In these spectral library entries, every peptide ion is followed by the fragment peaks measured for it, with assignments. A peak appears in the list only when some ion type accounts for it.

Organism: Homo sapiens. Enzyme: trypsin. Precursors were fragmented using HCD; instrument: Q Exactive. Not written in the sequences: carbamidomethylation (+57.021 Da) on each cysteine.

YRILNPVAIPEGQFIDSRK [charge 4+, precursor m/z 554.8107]
120.0808 5 F immonium
199.1076 10 int(PE-CO)
227.1024 12 int(PE)
268.1650 5 int(PVA)
330.6946 9 b5++
379.2209 14 b6++
390.2455 16 y3
412.1823 6 int(PEGQ)
475.7552 5 y8++
505.2717 9 y4
546.3389 8 b4
579.7969 5 y10-H2O++
580.2916 6 y10-NH3++
588.8026 84 y10++
618.3557 7 y5
643.3531 5 b5-NH3
645.3462 5 y11++
660.3812 100 b5
680.8632 7 y12++
765.4243 12 y6
927.5385 13 b8
950.5026 22 y8
1079.5461 9 y9
1176.5983 21 y10
Posterior probability: 99%

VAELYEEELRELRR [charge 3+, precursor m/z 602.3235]
102.0552 8 E immonium
143.1177 56 a2
171.1126 63 b2
175.1189 57 y1
201.0870 11 int(AE)
300.1550 28 b3
421.7694 7 y6++
486.2908 8 y7++
550.8114 12 y8++
569.2992 9 y13+++
606.8217 7 y9-NH3++
615.3319 24 y9++
687.8578 11 y10-H2O++
688.3530 19 y10-NH3++
696.8635 78 y10++
744.4008 9 y11-H2O++
744.8951 17 y11-NH3++
753.4052 65 y11++
808.9214 23 y12-H2O++
809.4167 36 y12-NH3++
817.9262 87 y12++
844.4407 12 y13-H2O++
844.9350 27 y13-NH3++
853.4448 100 y13++
Posterior probability: 99%

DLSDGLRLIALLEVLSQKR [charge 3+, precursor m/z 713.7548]
102.0554 20 E immonium
175.1189 30 y1
201.1232 93 a2
215.1390 11 int(LE-CO)
229.1186 23 b2
243.1336 18 int(LE)
316.1980 6 y5++
365.7315 12 y6++
430.2527 7 y7++
478.2829 10 y8-NH3++
518.3040 69 y4
527.7957 20 b10++
584.3383 16 b11++
631.3871 85 y5
730.4554 65 y6
842.4753 6 y7-NH3
855.0411 18 y15++
859.4981 100 y7
870.4686 19 b8
955.5615 6 y8-NH3
956.0732 48 y17++
972.5825 39 y8
983.5459 18 b9
1054.5884 77 b10
1139.6769 13 y10-NH3
1156.7039 15 y10
1167.6707 71 b11
1280.7531 19 b12
1409.7935 29 b13
Posterior probability: 99%

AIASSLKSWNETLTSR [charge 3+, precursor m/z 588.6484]
157.1334 100 a2
159.0762 5 int(AS)
175.1188 6 y1
185.1284 42 b2
228.0978 14 int(ASS-H2O)
242.1861 6 int(LK)
246.1082 5 int(ASS)
256.1652 5 b3
363.1985 9 y3
476.2824 9 y4
577.3292 18 y5
611.3135 13 y10++
667.8539 5 y11++
706.3715 11 y6
711.3717 7 y12++
754.8873 12 y13++
781.4000 10 y14-H2O++
790.4061 39 y14++
820.4136 17 y7
1006.4923 23 y8
1075.5135 6 y9-H2O
1093.5250 74 y9
1221.6191 18 y10
Posterior probability: 99%